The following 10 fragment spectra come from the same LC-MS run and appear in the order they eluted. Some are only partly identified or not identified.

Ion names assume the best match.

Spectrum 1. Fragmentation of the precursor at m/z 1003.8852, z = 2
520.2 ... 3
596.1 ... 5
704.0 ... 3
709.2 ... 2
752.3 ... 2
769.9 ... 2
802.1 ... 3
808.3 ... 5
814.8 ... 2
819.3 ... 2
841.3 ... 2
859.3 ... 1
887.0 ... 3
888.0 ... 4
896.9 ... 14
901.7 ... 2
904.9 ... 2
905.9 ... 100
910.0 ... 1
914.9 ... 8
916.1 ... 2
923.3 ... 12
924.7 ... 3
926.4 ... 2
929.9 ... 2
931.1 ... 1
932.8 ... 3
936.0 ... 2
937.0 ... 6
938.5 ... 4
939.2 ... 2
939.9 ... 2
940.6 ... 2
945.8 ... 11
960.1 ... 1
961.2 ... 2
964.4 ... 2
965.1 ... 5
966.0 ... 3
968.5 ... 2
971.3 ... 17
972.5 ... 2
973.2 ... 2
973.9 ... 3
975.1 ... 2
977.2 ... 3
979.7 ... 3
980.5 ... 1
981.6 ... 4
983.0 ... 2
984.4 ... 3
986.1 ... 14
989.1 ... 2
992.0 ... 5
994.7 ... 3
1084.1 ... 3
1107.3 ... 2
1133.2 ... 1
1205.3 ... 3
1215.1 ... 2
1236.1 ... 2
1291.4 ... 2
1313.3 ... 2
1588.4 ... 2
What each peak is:
* 520.2 = y4
* 596.1 = b3
* 704.0 = y6-H3PO4
* 709.2 = b4
* 802.1 = y6
* 808.3 = b5
* 923.3 = b6
* 986.1 = y8-H3PO4
* 994.7 = prec-H2O(2+)
* 1084.1 = y8
* 1107.3 = b8-H3PO4
* 1205.3 = b8
* 1313.3 = y11-H3PO4
Shortlist: {"[TMT6plex]-HNDIVDS[Phospho]DS[Phospho]DTEDR": "fairly high, 95%"}
Modifications: a TMT 6/10/11-plex tag on the N-terminus, phosphorylation on S7 and phosphorylation on S9; Matched intensity: 18%; Species: Mus musculus; Stretches of unproven order: H1-D3, S7-D8, S9-D10, T11-R14

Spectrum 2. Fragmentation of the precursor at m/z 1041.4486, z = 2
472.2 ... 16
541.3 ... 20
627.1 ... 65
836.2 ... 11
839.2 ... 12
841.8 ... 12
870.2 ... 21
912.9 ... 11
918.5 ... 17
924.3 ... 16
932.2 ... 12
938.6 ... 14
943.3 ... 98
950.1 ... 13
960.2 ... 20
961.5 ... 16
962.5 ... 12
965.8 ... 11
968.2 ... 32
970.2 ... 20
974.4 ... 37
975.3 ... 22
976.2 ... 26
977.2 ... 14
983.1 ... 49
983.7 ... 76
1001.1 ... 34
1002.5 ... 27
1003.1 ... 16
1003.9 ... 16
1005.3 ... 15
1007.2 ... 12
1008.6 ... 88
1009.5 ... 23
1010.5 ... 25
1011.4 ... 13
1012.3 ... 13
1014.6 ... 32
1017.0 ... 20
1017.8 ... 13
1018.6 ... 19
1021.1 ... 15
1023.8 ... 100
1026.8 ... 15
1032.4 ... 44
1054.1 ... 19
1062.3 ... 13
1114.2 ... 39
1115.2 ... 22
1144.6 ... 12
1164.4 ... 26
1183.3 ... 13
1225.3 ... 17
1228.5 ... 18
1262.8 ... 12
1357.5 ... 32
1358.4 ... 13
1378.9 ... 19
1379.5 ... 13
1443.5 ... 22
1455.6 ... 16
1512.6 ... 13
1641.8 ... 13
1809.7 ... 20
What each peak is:
* 472.2 = b2
* 541.3 = b3-H3PO4
* 627.1 = y5
* 836.2 = b6-H2O
* 870.2 = y16(2+) or b7-H3PO4
* 950.1 = b7-H2O
* 968.2 = b7
* 1032.4 = prec-H2O(2+)
* 1114.2 = y10
* 1115.2 = y10 isotope
* 1228.5 = y11
* 1357.5 = b12-H3PO4
* 1358.4 = b12-H3PO4 isotope
* 1443.5 = y14
* 1455.6 = b12
* 1512.6 = y15-H3PO4
* 1809.7 = b16-H3PO4
Shortlist: {"[TMT6plex]-LES[Phospho]GGTNPTSSDSYSDR": "high, 98%"}
Modifications: a TMT 6/10/11-plex tag on the N-terminus and phosphorylation on S3; Matched intensity: 27%; Species: Mus musculus; Stretches of unproven order: L1-E2, G4-T6, P8-D12, S13-R17

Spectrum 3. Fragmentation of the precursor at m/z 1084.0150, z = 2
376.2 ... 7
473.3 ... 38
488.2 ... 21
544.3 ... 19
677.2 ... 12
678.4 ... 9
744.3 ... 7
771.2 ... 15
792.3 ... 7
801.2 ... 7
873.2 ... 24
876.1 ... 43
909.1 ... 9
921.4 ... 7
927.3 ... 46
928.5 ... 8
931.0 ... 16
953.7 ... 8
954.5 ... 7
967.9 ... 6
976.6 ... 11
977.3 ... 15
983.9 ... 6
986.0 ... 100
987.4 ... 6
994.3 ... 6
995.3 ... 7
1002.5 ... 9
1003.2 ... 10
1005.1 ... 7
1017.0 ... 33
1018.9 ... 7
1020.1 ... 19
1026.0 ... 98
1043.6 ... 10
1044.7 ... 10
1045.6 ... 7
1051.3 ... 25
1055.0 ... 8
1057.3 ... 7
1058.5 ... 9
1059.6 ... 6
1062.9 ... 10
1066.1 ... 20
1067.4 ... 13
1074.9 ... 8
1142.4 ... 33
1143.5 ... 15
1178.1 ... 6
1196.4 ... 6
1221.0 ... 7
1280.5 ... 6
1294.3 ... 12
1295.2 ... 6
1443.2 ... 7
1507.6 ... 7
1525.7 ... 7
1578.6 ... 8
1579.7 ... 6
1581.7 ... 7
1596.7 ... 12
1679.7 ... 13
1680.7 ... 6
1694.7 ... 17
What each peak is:
* 376.2 = y1
* 473.3 = y2
* 488.2 = b2
* 544.3 = y3
* 744.3 = y5
* 771.2 = b5
* 873.2 = y6
* 927.3 = b7-H3PO4
* 928.5 = b7-H3PO4 isotope
* 1074.9 = prec-H2O(2+)
* 1142.4 = y9
* 1143.5 = y9 isotope
* 1196.4 = b10-H3PO4
* 1294.3 = b10
* 1295.2 = b10 isotope
* 1507.6 = y12-H2O
* 1581.7 = y14-H3PO4
* 1596.7 = b14-H3PO4
* 1679.7 = y14
* 1680.7 = y14 isotope
* 1694.7 = b14
Shortlist: {"[TMT6plex]-EEPGESS[Phospho]PGDETVAPK[TMT6plex]": "medium, 65%", "[TMT6plex]-EEPGES[Phospho]SPGDETVAPK[TMT6plex]": "very low, 35%"}
Species: Mus musculus

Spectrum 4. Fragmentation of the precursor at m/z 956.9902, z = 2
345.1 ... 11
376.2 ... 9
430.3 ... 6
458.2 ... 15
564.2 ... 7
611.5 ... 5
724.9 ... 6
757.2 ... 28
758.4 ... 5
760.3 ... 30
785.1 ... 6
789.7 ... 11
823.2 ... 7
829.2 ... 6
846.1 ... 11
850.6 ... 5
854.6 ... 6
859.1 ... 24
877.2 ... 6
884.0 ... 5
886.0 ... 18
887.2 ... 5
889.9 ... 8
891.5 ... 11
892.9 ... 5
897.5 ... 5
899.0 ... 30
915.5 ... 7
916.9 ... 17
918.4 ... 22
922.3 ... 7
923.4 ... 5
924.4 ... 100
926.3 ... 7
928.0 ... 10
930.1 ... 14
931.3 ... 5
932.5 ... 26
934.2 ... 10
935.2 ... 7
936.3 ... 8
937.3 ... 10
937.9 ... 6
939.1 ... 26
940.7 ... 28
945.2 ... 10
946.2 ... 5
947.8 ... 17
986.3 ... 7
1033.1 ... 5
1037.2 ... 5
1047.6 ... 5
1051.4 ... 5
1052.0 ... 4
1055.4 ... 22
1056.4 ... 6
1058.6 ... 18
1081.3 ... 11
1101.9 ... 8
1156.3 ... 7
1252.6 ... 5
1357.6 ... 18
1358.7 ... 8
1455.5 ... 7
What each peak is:
* 345.1 = b1
* 376.2 = y1
* 430.3 = a2
* 458.2 = b2
* 564.2 = y3
* 757.2 = b5
* 758.4 = b5 isotope
* 760.3 = y5
* 829.2 = y6-H3PO4
* 947.8 = prec-H2O(2+)
* 986.3 = b7
* 1055.4 = y7 or b8-H3PO4
* 1058.6 = y8-H3PO4
* 1156.3 = y8
* 1357.6 = y11-H3PO4
* 1358.7 = y11-H3PO4 isotope
* 1455.5 = y11
Shortlist: {"[TMT6plex]-DIPSDTQS[Phospho]PVSTK[TMT6plex]": "fairly high, 90%"}
Modifications: a TMT 6/10/11-plex tag on the N-terminus, phosphorylation on S8 and a TMT 6/10/11-plex tag on K13; Matched intensity: 28%; Species: Mus musculus; Stretches of unproven order: P3-D5, T6-Q7, P9-V10, S11-T12

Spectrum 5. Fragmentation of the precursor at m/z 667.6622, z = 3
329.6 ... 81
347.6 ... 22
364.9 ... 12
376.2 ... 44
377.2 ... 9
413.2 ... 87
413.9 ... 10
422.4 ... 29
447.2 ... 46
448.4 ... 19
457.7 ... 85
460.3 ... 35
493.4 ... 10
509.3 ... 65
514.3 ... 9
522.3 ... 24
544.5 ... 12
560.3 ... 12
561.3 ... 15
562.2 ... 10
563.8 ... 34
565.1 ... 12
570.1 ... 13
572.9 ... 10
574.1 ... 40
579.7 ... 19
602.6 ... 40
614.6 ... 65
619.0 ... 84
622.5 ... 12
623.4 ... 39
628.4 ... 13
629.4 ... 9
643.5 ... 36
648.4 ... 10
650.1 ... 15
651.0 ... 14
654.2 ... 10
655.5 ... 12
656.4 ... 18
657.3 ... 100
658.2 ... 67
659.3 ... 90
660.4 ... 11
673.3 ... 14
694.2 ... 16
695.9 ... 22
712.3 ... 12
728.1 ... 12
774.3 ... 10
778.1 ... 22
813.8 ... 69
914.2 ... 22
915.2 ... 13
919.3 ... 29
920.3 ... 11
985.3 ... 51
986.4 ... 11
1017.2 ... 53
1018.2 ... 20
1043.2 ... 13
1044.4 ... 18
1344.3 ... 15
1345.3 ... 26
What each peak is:
* 364.9 = y5(2+)
* 376.2 = y1
* 377.2 = y1 isotope
* 447.2 = y2
* 522.3 = b7(2+)
* 544.5 = y8(2+)
* 560.3 = y3
* 561.3 = b3-H3PO4
* 563.8 = b8-H2O(2+)
* 572.9 = b8(2+)
* 579.7 = y9(2+)
* 623.4 = y10(2+)
* 628.4 = b9-H2O(2+)
* 657.3 = y4
* 659.3 = b3
* 660.4 = b3 isotope
* 712.3 = b11-H2O(2+)
* 778.1 = b12(2+)
* 813.8 = b13(2+)
* 914.2 = b6
* 915.2 = b6 isotope
* 1043.2 = b7
Shortlist: {"[TMT6plex]-DM[Oxidation]S[Phospho]PSAETEAPLAK[TMT6plex]": "medium, 70%", "[TMT6plex]-DM[Oxidation]SPS[Phospho]AETEAPLAK[TMT6plex]": "very low, 25%"}
Species: Mus musculus

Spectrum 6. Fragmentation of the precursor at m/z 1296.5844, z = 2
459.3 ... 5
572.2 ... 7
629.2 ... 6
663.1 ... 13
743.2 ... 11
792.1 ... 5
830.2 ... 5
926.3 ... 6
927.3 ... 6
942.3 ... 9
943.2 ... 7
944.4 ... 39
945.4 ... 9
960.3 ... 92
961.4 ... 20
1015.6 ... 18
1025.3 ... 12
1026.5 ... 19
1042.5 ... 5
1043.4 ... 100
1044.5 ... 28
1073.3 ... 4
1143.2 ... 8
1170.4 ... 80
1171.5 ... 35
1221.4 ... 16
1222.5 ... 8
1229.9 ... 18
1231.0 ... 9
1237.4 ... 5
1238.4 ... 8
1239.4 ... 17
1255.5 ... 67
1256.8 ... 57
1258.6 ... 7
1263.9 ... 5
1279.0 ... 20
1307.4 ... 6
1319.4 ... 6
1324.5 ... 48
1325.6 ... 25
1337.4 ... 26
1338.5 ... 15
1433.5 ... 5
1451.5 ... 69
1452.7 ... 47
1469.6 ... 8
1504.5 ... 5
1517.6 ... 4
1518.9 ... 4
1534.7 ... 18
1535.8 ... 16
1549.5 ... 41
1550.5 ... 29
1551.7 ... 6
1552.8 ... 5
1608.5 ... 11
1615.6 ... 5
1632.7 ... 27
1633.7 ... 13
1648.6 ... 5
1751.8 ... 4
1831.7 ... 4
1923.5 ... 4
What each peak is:
* 459.3 = b2
* 572.2 = b3
* 629.2 = b4
* 663.1 = y6
* 743.2 = b5
* 792.1 = y7
* 830.2 = b6
* 926.3 = b7-H2O
* 942.3 = y9-H2O
* 944.4 = b7
* 945.4 = b7 isotope
* 960.3 = y9
* 961.4 = y9 isotope
* 1025.3 = b8-H2O
* 1026.5 = b8-NH3
* 1043.4 = b8
* 1044.5 = b8 isotope
* 1073.3 = y10
* 1170.4 = y11
* 1171.5 = y11 isotope
* 1237.4 = b10-H2O
* 1238.4 = b10-NH3
* 1239.4 = y12-H3PO4
* 1255.5 = b10
* 1319.4 = y12-H2O
* 1324.5 = b11-H3PO4
* 1325.6 = b11-H3PO4 isotope
* 1337.4 = y12
* 1338.5 = y12 isotope
* 1451.5 = y14-H3PO4
* 1452.7 = y14-H3PO4 isotope
* 1534.7 = b13-H3PO4
* 1535.8 = b13-H3PO4 isotope
* 1549.5 = y14
* 1615.6 = b13-NH3
* 1632.7 = b13
* 1633.7 = b13 isotope
* 1648.6 = y15
* 1751.8 = y17-H3PO4
Shortlist: {"[TMT6plex]-DNLGNSNVPDS[Phospho]PIPAEC[Carbamidomethyl]EAAGR": "high, 99%"}
Modifications: a TMT 6/10/11-plex tag on the N-terminus, phosphorylation on S11 and carbamidomethylation on C17; Matched intensity: 78%; Species: Mus musculus; Stretches of unproven order: D1-N2, P9-D10, P14-A15, C17-R22

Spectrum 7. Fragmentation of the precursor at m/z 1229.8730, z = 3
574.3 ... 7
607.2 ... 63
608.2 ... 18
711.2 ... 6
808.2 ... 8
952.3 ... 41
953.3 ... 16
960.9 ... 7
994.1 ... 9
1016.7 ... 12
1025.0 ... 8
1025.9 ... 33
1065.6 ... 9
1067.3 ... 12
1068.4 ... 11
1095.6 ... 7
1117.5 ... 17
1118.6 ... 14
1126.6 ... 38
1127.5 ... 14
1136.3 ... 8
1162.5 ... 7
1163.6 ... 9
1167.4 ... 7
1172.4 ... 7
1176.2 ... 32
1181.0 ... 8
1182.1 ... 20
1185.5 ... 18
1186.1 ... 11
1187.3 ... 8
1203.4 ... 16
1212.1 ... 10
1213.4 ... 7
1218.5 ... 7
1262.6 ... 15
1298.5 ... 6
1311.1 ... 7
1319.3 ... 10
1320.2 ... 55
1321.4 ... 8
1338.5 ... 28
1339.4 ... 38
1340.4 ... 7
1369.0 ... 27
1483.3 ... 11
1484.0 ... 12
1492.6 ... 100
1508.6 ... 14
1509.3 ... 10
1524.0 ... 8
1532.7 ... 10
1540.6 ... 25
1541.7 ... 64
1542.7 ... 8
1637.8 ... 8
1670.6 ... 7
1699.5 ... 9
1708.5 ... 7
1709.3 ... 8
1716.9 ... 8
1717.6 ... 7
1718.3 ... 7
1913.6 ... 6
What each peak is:
* 574.3 = b4
* 607.2 = y4
* 608.2 = y4 isotope
* 808.2 = b6
* 952.3 = y7
* 953.3 = y7 isotope
* 1067.3 = y8
* 1095.6 = b8
* 1126.6 = y18-H3PO4(2+)
* 1163.6 = b18(2+)
* 1218.5 = b19-H2O(2+)
* 1298.5 = y21-H3PO4(2+)
* 1311.1 = b20(2+)
* 1321.4 = b10-NH3
* 1338.5 = b10
* 1369.0 = b21(2+)
* 1484.0 = b23(2+)
* 1492.6 = b24-H3PO4(2+)
* 1508.6 = y24-H3PO4(2+)
* 1540.6 = b12
Shortlist: {"[TMT6plex]-STGVSFWTQDSDENEQERQS[Phospho]DTEDGSSK[TMT6plex]": "fairly high, 85%", "[TMT6plex]-STGVSFWTQDS[Phospho]DENEQERQSDTEDGSSK[TMT6plex]": "very low, 10%"}
Modifications: a TMT 6/10/11-plex tag on the N-terminus, phosphorylation on S20 and a TMT 6/10/11-plex tag on K28; Matched intensity: 43%; Species: Mus musculus; Stretches of unproven order: S1-V4, S5-F6, W7-T8, Q9-D10, S11-D12, E13-R18, Q19-S20, T22-E23, G25-K28

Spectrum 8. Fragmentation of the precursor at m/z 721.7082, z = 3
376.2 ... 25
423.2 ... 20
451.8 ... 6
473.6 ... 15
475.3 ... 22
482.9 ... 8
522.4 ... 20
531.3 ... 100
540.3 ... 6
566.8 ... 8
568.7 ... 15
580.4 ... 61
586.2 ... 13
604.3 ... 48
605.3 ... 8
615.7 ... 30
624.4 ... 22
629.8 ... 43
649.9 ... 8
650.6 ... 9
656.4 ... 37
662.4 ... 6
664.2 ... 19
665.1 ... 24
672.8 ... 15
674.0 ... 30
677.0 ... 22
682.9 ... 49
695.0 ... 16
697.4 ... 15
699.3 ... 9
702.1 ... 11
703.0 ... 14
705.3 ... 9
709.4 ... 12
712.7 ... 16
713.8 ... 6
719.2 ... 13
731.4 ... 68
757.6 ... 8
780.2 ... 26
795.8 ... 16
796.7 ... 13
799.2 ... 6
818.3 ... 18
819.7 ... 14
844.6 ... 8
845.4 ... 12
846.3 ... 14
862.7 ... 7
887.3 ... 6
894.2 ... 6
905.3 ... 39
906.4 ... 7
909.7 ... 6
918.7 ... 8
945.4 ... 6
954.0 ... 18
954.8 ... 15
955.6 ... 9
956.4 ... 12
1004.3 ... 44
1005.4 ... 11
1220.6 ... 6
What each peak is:
* 376.2 = y1
* 423.2 = b6-H3PO4(2+)
* 473.6 = b7-H3PO4(2+)
* 475.3 = y2
* 531.3 = b8-H3PO4(2+)
* 580.4 = b8(2+)
* 586.2 = y3-H2O
* 604.3 = y3
* 605.3 = y3 isotope
* 624.4 = b10-H3PO4(2+)
* 629.8 = b9(2+)
* 664.2 = b10-H2O(2+)
* 674.0 = b11-H3PO4(2+)
* 719.2 = y4
* 731.4 = b12-H3PO4(2+)
* 780.2 = b12(2+)
* 795.8 = b13-H3PO4(2+)
* 818.3 = y5
* 887.3 = y6-H2O
* 894.2 = b14(2+)
* 905.3 = y6
* 906.4 = y6 isotope
* 1004.3 = y7
* 1005.4 = y7 isotope
* 1220.6 = y9
Shortlist: {"[TMT6plex]-GGIRYS[Phospho]TDVSVDEVK[TMT6plex]": "fairly high, 85%", "[TMT6plex]-GGIRYST[Phospho]DVSVDEVK[TMT6plex]": "very low, 15%"}
Modifications: a TMT 6/10/11-plex tag on the N-terminus, phosphorylation on S6 and a TMT 6/10/11-plex tag on K15; Matched intensity: 56%; Species: Mus musculus; Stretches of unproven order: G1-S6, T7-D8

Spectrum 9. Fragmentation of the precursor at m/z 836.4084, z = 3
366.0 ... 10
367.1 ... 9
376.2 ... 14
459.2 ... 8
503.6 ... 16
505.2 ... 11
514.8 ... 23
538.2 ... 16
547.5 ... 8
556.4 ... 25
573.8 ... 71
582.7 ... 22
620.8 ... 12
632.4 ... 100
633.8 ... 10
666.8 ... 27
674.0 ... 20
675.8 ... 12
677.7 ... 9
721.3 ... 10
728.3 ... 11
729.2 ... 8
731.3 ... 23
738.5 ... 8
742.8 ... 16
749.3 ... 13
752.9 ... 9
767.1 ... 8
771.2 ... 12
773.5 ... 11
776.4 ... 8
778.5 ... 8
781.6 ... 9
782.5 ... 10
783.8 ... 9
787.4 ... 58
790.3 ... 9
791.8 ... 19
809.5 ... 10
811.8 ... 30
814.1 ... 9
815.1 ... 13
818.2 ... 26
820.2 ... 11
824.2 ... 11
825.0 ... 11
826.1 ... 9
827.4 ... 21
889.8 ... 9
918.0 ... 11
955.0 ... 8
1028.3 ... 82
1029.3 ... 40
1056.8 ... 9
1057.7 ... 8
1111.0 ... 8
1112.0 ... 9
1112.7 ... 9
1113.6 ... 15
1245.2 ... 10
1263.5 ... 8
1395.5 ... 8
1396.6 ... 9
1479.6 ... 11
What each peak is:
* 514.8 = y8(2+)
* 573.8 = b10-H2O(2+)
* 582.7 = b10(2+)
* 632.4 = b11(2+)
* 666.8 = b12-H2O(2+)
* 675.8 = b12(2+)
* 731.3 = b5-H2O or b13-H2O(2+)
* 738.5 = b6-H3PO4
* 749.3 = b5
* 787.4 = y14(2+)
* 1028.3 = y8
* 1029.3 = y8 isotope
* 1111.0 = b19(2+)
* 1263.5 = b11
* 1479.6 = b13
Shortlist: {"[TMT6plex]-S[Phospho]PALASVASAVSEPEPQC[Carbamidomethyl]ELR": "fairly high, 85%"}
Modifications: a TMT 6/10/11-plex tag on the N-terminus, phosphorylation on S1 and carbamidomethylation on C18; Matched intensity: 47%; Species: Mus musculus; Stretches of unproven order: S1-A5, S6-V7, A8-A10, P14-E19, L20-R21

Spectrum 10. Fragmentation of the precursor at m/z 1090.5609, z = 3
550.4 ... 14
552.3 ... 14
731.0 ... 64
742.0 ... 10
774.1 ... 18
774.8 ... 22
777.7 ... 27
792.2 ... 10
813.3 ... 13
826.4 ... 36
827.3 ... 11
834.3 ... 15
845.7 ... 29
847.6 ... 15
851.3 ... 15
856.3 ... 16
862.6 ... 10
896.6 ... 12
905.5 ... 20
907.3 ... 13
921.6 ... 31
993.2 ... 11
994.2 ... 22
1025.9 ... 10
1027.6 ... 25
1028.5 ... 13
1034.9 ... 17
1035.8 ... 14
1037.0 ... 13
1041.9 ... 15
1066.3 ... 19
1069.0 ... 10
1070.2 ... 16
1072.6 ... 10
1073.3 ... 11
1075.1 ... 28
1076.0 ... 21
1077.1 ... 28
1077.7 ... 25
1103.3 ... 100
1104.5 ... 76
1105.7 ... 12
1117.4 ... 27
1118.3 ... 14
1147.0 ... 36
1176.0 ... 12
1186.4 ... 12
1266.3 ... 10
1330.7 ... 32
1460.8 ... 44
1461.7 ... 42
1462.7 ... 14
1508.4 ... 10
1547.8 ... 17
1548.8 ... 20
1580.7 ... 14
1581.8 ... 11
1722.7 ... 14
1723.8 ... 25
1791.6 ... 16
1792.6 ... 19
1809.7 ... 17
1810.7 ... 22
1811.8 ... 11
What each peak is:
* 550.4 = y3
* 552.3 = y8(2+)
* 731.0 = y11(2+)
* 742.0 = b13-H3PO4(2+)
* 792.2 = y5
* 826.4 = b14(2+)
* 834.3 = b6
* 845.7 = y14(2+)
* 856.3 = b16-H3PO4(2+)
* 896.6 = b16-H2O(2+)
* 905.5 = b16(2+)
* 907.3 = y6
* 921.6 = b7
* 1027.6 = b18(2+)
* 1034.9 = b19-H3PO4(2+)
* 1075.1 = b19-H2O(2+)
* 1077.1 = y18(2+)
* 1077.7 = y19-H3PO4(2+)
* 1103.3 = y8
* 1104.5 = y8 isotope
* 1186.4 = b10-H3PO4
* 1460.8 = y11
* 1461.7 = y11 isotope
* 1547.8 = y12
* 1580.7 = b13
* 1581.8 = b13 isotope
* 1722.7 = b15
* 1809.7 = b16
* 1810.7 = b16 isotope
Shortlist: {"[TMT6plex]-VSTTTDSPVS[Phospho]PAQAASPFIPVDELSSK[TMT6plex]": "medium, 70%", "[TMT6plex]-VSTTTDS[Phospho]PVSPAQAASPFIPVDELSSK[TMT6plex]": "very low, 15%"}
Species: Mus musculus

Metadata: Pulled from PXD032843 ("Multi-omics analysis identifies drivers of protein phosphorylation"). The sample derives from Mus musculus. Sample conditions: strain: Collaborative Cross strains (mixed in multiplex); material: liver; treatment: fasted 6 hours; extract: Fe-NTA phosphopeptide enrichment; multiplexed samples: male and female mice of 58 Collaborative Cross strains plus pooled reference. The proteins underwent trypsin digestion. Fragmentation: CID. Low-resolution MS/MS; allow 0.5 m/z on fragment masses.